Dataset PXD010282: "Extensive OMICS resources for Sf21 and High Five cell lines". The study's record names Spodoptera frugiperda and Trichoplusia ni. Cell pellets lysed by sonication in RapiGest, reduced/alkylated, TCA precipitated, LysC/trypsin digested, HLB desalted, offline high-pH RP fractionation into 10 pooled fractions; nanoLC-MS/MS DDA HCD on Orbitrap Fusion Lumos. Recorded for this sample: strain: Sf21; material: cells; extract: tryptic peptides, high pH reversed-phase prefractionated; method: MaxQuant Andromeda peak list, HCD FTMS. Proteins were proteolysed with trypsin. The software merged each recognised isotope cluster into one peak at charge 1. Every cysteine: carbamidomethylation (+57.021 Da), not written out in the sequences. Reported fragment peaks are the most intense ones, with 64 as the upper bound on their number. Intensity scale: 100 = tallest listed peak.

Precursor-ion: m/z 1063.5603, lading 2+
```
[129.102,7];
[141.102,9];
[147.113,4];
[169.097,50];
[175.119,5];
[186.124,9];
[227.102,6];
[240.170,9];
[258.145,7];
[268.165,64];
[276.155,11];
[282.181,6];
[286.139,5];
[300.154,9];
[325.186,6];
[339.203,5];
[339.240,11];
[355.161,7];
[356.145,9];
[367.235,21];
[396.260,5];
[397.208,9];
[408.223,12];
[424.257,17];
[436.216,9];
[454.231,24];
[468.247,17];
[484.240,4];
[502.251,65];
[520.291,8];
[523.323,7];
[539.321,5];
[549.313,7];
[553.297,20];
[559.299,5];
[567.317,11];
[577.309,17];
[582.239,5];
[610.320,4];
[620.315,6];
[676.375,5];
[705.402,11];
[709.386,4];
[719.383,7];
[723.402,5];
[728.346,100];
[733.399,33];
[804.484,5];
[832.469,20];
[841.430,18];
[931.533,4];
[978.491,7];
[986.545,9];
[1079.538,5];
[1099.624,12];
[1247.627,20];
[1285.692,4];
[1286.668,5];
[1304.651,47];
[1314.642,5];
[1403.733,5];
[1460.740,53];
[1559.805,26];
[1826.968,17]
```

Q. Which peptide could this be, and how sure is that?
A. ADIPAVVGVGPATHIPEPEEK
Est. probability: 99%
Alternatives: none close

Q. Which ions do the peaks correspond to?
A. 728.346 y6, 502.251 y4, 268.165 internal PAV, 1460.740 y14, 169.097 internal PA, 1304.651 y12, 1559.805 y15, 367.235 internal PAVV, 1247.627 y11, 841.430 y7, 468.247 b5, 1826.968 y18, 424.257 internal PAVVG, 276.155 y2, 567.317 b6, 356.145 internal EPE, 141.102 internal PA-CO, 397.208 b4, 300.154 b3, 520.291 internal PATHI, 129.102 y1-H2O, 978.491 y8, 258.145 y2-H2O, 523.323 internal PAVVGV, 227.102 internal PE, 325.186 internal VGPA, 282.181 internal IPA, 582.239 internal PEPEE, 539.321 a6, 723.402 b8, 1079.538 y9, 1285.692 b14, 147.113 y1, 484.240 y4-H2O

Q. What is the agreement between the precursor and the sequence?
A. The m/z should be 1063.5600 in theory, so the error is +0.2 ppm.

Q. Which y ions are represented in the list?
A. y1, y2, y4, y6, y7, y8, y9, y11, y12, y14, y15 and y18.

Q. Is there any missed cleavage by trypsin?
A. It has none.

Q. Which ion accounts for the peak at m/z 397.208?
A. At m/z 397.208: b4, corresponding to the first 4 residues (ADIP), charge 1+.